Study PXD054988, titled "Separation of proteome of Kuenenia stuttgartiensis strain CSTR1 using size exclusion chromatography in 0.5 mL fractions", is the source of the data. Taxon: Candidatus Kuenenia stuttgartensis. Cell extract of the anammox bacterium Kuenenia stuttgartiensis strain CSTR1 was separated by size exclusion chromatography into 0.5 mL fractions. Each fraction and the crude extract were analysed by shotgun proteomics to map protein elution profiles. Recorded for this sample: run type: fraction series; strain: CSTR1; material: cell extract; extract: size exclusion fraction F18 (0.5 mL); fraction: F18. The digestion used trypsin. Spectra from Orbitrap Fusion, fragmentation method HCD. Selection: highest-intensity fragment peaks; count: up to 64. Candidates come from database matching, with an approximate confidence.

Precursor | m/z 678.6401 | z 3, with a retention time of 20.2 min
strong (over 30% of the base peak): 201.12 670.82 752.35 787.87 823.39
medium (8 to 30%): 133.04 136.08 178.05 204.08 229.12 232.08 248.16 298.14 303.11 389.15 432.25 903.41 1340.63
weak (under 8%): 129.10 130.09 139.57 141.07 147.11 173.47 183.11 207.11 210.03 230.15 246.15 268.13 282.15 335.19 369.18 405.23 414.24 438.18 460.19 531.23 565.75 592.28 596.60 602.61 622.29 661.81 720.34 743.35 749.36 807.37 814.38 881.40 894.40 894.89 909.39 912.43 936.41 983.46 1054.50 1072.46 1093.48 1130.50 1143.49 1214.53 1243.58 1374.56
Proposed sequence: DLC(+57.02)AAYPLH(+57.02)ESGAC(+57.02)PSTK
Match confidence: strong, 90%
Monoisotopic mass: 2032.8983 Da | Matched intensity: 85% | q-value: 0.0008 | Residues whose order the peaks leave open: D1-L2, G12-A13
Ion assignments: y12++ = 670.82 | a2 = 201.12 | y15++ = 823.39 | y13++ = 752.35 | y14++ = 787.87 | imm. C(cam) = 133.04 | y16++ = 903.41 | y4 = 432.25 | internal C(+57.02)AA = 303.11 | y12 = 1340.63 | b3 = 389.15 | b2 = 229.12 | internal C(+57.02)A-CO = 204.08 | internal C(+57.02)A = 232.08 | y2 = 248.16 | imm. Y = 136.08 | y10++ = 565.75 | y1-H2O = 129.10 | y1 = 147.11 | y12-H2O++ = 661.81 | y11++ = 622.29 | y16-NH3++ = 894.89 | y5 = 592.28 | y10 = 1130.50 | y8 = 807.37 | b4 = 460.19 | y13-H2O++ = 743.35 | y11 = 1243.58 | y7 = 720.34 | b5 = 531.23 | y3 = 335.19 | y1-NH3 = 130.09 | y9 = 936.41 | y4-H2O = 414.24 | y16+++ = 602.61 | y16-H2O++ = 894.40 | y2-H2O = 230.15 | y15-H2O++ = 814.38 | internal PLH(+57.02) = 405.23